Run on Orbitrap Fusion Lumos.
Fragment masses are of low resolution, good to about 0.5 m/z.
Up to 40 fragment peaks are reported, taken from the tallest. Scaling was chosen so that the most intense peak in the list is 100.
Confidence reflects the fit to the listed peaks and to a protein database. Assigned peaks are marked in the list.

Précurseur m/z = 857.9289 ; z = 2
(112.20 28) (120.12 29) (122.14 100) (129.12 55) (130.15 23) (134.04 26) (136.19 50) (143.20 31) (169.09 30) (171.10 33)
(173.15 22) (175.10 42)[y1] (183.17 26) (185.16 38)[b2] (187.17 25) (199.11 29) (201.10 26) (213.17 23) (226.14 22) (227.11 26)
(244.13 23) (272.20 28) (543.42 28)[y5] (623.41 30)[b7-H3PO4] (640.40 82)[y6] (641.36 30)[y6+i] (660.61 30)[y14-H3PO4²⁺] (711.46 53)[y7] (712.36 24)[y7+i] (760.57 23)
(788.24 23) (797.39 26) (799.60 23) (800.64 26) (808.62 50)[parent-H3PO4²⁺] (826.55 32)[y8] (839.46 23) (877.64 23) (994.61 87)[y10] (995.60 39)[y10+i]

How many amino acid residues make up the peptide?
It has 17 residues.

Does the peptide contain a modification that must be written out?
Yes. Modification list: phosphorylation on T6.

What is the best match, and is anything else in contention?
ALIGAT[Phospho]NPADAPPGTIR (very high, 99%)

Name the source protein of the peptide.
Nucleoside diphosphate kinase 3 (NME3, Q13232), residues 106 to 122.

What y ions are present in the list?
y1, y5, y6, y7, y8 and y10.

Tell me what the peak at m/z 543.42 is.
m/z: 543.42 | Ion: y5 | Description: the last 5 residues (PGTIR), charge 1+

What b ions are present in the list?
b2.